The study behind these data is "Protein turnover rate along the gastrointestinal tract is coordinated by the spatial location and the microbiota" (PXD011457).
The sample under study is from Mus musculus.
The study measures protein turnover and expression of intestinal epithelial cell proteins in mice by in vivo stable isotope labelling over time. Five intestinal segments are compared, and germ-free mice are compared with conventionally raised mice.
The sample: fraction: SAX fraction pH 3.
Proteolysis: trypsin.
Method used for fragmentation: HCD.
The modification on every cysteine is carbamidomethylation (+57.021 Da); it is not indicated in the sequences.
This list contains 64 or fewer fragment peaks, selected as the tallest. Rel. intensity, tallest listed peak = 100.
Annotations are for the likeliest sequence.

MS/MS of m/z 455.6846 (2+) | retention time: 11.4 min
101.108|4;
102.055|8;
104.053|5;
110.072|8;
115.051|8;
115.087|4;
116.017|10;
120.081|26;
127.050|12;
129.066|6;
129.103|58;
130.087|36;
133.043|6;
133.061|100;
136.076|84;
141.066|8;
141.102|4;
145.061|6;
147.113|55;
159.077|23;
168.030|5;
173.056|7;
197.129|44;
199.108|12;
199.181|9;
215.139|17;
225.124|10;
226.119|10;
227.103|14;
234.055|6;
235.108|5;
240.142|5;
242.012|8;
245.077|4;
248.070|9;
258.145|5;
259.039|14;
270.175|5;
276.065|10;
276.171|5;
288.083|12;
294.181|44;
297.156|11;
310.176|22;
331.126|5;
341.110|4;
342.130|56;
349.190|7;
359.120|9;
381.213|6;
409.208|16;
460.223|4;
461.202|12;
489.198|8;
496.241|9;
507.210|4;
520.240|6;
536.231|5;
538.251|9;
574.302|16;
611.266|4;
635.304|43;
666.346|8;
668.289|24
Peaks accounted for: 147.11 (y1), 294.18 (y2), 409.21 (y3), 538.25 (y4), 635.30 (y5), 276.07 (b2), 129.10 (y1-H2O), 130.09 (y1-NH3), 276.17 (y2-H2O), 520.24 (y4-H2O), 248.07 (a2), 342.13 (int(PED)), 489.20 (int(PEDF)), 101.11 (imm K), 102.06 (imm E), 120.08 (imm F), 133.04 (imm C(cam))
Putative peptide: DCPEDFK, 99%
Molecular formula: C38H55N9O15S | Theoretical neutral mass: 909.3538 Da | Mass error: +0.9 ppm | Backbone bonds with an ion: 5 of 6 | Source protein: Terminal uridylyltransferase 7 (Tut7, Q5BLK4) | Protein positions: 973-979